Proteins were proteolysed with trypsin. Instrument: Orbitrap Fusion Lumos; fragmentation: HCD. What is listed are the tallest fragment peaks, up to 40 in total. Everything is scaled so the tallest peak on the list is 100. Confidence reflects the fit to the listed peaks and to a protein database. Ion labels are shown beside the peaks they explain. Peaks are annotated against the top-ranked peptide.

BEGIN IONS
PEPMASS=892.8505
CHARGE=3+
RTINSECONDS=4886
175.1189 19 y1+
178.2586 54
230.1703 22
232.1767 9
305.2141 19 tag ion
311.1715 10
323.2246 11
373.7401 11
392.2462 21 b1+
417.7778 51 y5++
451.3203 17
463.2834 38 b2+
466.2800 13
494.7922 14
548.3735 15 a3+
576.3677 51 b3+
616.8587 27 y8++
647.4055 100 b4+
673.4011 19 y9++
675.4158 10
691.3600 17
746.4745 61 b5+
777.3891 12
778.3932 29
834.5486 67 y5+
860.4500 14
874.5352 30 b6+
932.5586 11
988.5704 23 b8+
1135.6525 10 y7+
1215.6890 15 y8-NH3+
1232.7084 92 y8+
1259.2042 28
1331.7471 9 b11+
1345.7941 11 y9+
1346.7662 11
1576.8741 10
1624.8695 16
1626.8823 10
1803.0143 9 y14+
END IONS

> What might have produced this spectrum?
{"[+304.2071]-SAIAVQGGLTELPWDGGLK[+304.2071]R": "99%"}

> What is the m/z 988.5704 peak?
The signal at m/z 988.5704 corresponds to b8+, namely the first 8 residues (SAIAVQGG), charge 1+.

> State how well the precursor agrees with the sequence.
m/z (calc) = 892.8491; error = +1.5 ppm.

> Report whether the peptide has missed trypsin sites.
Uncut after K19; total 1.

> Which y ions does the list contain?
y1, y5, y7, y8, y9 and y14.